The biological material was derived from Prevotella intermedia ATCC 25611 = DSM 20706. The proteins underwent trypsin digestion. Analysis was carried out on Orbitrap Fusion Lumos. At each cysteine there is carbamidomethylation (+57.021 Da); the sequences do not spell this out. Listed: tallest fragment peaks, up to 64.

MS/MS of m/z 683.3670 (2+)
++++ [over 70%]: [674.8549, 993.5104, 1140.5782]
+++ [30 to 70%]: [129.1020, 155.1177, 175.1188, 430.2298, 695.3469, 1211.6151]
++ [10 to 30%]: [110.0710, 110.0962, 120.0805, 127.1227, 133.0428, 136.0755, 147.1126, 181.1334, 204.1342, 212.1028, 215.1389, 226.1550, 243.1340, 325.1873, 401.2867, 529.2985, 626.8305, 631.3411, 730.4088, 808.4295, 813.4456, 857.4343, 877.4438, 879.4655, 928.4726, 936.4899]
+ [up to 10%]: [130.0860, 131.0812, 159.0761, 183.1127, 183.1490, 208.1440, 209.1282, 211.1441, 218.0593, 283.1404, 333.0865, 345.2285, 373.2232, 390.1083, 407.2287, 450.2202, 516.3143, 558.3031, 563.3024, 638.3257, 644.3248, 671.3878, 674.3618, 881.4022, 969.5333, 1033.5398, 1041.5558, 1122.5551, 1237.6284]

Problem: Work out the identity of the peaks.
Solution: y1-H2O (129.10), y1-NH3 (130.09), y1 (147.11), a2 (183.15), y2 (204.13), b2 (211.14), b3 (325.19), y4 (430.23), y5 (529.30), y12++ (626.83), y6 (644.32), precursor-H2O++ (674.36), precursor-NH3++ (674.85), y8 (857.43), y9 (928.47), y10 (1041.56)

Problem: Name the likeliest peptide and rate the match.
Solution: IPNIANVDVPEGK
Reliability: 90%
Alternatives: none close

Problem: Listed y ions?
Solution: y1, y2, y4, y5, y6, y8, y9, y10 and y12.

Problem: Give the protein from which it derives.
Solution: Serine--tRNA ligase (CUC04_02260, A0A2G9IEY7), residues 108 to 120; the same sequence is also encoded elsewhere (other genes: 11).